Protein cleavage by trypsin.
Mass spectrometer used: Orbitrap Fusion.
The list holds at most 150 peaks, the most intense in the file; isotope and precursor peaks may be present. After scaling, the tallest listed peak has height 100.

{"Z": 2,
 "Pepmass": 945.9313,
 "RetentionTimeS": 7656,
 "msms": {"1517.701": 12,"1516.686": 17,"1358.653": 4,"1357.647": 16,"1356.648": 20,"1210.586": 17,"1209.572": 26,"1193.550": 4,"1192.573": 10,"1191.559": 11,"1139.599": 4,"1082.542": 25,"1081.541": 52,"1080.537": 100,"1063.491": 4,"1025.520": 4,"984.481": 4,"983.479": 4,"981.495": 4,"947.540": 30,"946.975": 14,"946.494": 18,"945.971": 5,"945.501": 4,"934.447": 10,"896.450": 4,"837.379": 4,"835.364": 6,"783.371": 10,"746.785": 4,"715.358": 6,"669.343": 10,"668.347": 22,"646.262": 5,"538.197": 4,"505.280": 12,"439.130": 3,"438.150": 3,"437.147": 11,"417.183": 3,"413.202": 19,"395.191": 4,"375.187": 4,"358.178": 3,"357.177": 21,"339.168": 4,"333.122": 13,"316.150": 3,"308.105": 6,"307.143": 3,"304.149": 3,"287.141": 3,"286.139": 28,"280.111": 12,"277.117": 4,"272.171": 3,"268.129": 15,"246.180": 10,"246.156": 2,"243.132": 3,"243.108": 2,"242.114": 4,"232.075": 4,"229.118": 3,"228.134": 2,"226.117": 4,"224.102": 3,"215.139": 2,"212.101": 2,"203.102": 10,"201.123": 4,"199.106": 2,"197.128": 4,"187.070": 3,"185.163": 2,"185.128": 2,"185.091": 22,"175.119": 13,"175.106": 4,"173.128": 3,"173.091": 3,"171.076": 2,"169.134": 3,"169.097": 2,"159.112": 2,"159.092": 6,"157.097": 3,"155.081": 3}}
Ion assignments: 246.180 -> y2 +VK | 505.280 -> y4 +C[Carbamidomethyl]V | 668.347 -> y5 +Y | 783.371 -> y6 +D | 896.450 -> y7 +L | 983.479 -> y8 +S | 1080.537 -> y9 +P | 1209.572 -> y10 +E | 1356.648 -> y11 +F | 1516.686 -> y12 +C[Carbamidomethyl] | 203.102 -> b2 +TT | 304.149 -> b3 +T | 375.187 -> b4 +A | 1191.559 -> y10-H2O | 185.091 -> b2-H2O | 286.139 -> b3-H2O | 357.177 -> b4-H2O | 175.106 -> a2 | 155.081 -> internal TA-H2O | 173.091 -> internal TA | 173.128 -> internal SL-CO | 201.123 -> internal SL | 229.118 -> internal LD | 232.075 -> internal AC[Carbamidomethyl] | 277.117 -> internal FE | 280.111 -> internal C[Carbamidomethyl]F-CO | 308.105 -> internal C[Carbamidomethyl]F | 316.150 -> internal SLD | 333.122 -> internal TAC[Carbamidomethyl] | 413.202 -> internal PSLD | 437.147 -> internal C[Carbamidomethyl]FE | 439.130 -> internal DYC[Carbamidomethyl] | 538.197 -> internal DYC[Carbamidomethyl]V | 287.141 -> b3-H2O isotope | 358.178 -> b4-H2O isotope | 438.150 -> internal C[Carbamidomethyl]FE isotope | 984.481 -> y8 isotope | 1081.541 -> y9 isotope | 1082.542 -> y9 2nd isotope | 1210.586 -> y10 isotope | 1357.647 -> y11 isotope | 1358.653 -> y11 2nd isotope | 1517.701 -> y12 isotope
Best candidate: TTTAC[Carbamidomethyl]FEPSLDYC[Carbamidomethyl]VVK
Estimated probability: 0.99
PTMs: carbamidomethylation on C5 and carbamidomethylation on C13; Calculated monoisotopic mass: 1889.8539 Da; Precursor error: -3.1 ppm; Intensity explained: 69%; Bonds covered: 12 of 15; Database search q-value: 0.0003; Neutral mass: 1889.848 Da